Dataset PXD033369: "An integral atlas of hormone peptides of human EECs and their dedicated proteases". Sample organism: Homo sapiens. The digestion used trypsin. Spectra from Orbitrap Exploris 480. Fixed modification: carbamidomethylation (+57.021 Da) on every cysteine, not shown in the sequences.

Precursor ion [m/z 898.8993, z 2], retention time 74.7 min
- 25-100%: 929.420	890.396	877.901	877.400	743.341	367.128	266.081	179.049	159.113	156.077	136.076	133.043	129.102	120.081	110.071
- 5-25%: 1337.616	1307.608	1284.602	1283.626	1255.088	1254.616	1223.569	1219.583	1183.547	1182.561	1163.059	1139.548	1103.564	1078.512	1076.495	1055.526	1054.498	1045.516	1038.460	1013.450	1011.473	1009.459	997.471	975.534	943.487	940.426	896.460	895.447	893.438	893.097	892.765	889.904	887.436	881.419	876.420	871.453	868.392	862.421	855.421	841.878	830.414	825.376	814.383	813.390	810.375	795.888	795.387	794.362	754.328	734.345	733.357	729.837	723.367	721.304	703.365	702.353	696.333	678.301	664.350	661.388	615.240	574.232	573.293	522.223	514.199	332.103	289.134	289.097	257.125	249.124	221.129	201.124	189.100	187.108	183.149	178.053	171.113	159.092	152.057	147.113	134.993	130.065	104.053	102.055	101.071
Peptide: (+43.01)-AGCKNFFWKTFTSC
Reliability: likely
Fragment assignments:
F immonium 120.081
C(cam) immonium 133.043
W immonium 159.092
y(1) 179.049
y(2) 266.081
b(3) 332.103
y(3) 367.128
y(4) 514.199
b(5) 574.232
y(5) 615.240
b(6) 721.304
y(11)++ 733.357
y(6) 743.341
y(13)++ 841.878
b(7) 868.392
prec-H2O++ 889.904
prec-NH3++ 890.396
y(7) 929.420
y(8) 1076.495
b(9) 1182.561
y(9) 1223.569
y(10) 1337.616